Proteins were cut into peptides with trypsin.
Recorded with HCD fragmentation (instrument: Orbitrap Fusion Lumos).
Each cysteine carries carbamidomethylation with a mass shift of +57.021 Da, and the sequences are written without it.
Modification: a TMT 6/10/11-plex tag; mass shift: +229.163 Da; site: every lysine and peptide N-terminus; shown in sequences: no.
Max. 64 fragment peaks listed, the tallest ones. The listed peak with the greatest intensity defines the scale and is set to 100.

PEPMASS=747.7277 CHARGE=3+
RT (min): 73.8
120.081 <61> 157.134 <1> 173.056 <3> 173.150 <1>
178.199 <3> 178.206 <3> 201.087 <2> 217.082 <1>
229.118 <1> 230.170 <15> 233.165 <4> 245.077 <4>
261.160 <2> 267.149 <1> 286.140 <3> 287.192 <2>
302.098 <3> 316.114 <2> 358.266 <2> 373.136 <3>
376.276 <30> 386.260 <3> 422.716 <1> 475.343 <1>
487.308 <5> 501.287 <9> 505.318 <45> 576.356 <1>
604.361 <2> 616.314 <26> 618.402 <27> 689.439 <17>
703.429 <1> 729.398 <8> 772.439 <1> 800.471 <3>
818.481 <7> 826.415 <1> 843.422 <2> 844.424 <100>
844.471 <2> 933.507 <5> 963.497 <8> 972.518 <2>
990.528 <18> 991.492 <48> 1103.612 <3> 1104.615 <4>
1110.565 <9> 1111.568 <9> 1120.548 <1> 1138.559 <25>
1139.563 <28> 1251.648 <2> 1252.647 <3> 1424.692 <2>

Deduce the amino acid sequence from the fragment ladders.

Taking the precursor at m/z 747.7277 with its charge of 3+, we get a neutral mass of 2240.161 Da.

y-ion ladder, read starting at the C-terminus, from H2O plus a proton (19.018):
y1 376.276: +357.258 = K(+229.16)
y2 505.318: +129.042 = E
y3 618.402: +113.084 = L/I
y4 689.439: +71.037 = A
y5 818.481: +129.042 = E
y6 933.507: +115.026 = D
y7 990.528: +57.021 = G
y8 1103.612: +113.084 = L/I
MH+ minus the last y ion: 1137.56 = a stretch of undetermined residues

b ladder from the N-terminus, baseline proton = 1.007:
b1 287.192: +286.185 = G with the terminal +229.16
b2 386.260: +99.068 = V
b3 501.287: +115.027 = D
b4 616.314: +115.027 = D
b5 729.398: +113.084 = L/I
b6 844.424: +115.026 = D
b7 991.492: +147.068 = F
b8 1138.559: +147.067 = F
b9 1251.648: +113.089 = L/I

Match: GVDDLDFFIGDEAIEK, calculated mass 2240.162 Da. The steps do not tell L from I, so the letters chosen there are not shown by the ladders.

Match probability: 0.99
Fragment matches:
imm F: 120.081
internal GD: 173.056
internal EA: 201.087
internal DE-CO: 217.082
internal DL: 229.118
tag ion: 230.170
internal FI-CO: 233.165
internal DE: 245.077
internal FI: 261.160
internal IGD: 286.140
b1: 287.192
internal GDE: 302.098
internal DEA: 316.114
a2: 358.266
internal GDEA: 373.136
y1: 376.276
b2: 386.260
y2-H2O: 487.308
b3: 501.287
y2: 505.318
b4: 616.314
y3: 618.402
y4: 689.439
b5: 729.398
y5-H2O: 800.471
y5: 818.481
b6-H2O: 826.415
b6: 844.424
y6: 933.507
a7: 963.497
y7-H2O: 972.518
y7: 990.528
b7: 991.492
y8: 1103.612
y8 isotope: 1104.615
a8: 1110.565
a8 isotope: 1111.568
b8-H2O: 1120.548
b8: 1138.559
b8 isotope: 1139.563
b9: 1251.648
b9 isotope: 1252.647